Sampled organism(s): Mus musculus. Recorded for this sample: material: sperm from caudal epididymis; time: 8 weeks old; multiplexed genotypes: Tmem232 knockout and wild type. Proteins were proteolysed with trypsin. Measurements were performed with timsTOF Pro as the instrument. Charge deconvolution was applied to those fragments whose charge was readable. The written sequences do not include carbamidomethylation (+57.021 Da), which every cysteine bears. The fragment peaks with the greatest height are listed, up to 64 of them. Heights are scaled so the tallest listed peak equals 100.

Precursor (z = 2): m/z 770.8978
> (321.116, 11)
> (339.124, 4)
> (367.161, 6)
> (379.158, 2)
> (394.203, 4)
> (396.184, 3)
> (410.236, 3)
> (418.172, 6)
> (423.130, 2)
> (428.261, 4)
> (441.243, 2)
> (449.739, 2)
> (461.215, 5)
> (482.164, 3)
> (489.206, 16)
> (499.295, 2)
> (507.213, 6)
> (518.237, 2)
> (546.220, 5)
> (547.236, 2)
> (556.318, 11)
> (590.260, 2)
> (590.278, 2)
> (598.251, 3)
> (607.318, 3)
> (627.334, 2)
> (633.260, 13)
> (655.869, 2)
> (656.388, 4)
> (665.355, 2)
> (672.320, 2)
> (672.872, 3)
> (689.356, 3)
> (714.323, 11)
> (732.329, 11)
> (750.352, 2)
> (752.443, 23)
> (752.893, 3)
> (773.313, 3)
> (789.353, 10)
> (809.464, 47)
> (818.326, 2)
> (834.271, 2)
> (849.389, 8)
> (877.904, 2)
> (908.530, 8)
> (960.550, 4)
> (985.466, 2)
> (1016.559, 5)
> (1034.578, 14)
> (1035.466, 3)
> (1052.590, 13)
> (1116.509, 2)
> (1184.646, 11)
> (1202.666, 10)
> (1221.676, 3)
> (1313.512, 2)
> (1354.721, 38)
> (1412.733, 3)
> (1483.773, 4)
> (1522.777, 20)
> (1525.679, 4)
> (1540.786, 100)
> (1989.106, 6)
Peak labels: 499.295 = y4, 752.443 = y6, 809.464 = y7, 908.530 = y8, 633.260 = b5, 732.329 = b6, 789.353 = b7, 1412.733 = y12-NH3, 714.323 = b6-H2O, 1540.786 = prec
Assignment: [Gln->pyro-Glu]-QTFSWVGRPLPNR
Certainty: fair
Next best: [Gln->pyro-Glu]-QTFSWVGPRLPNR - speculative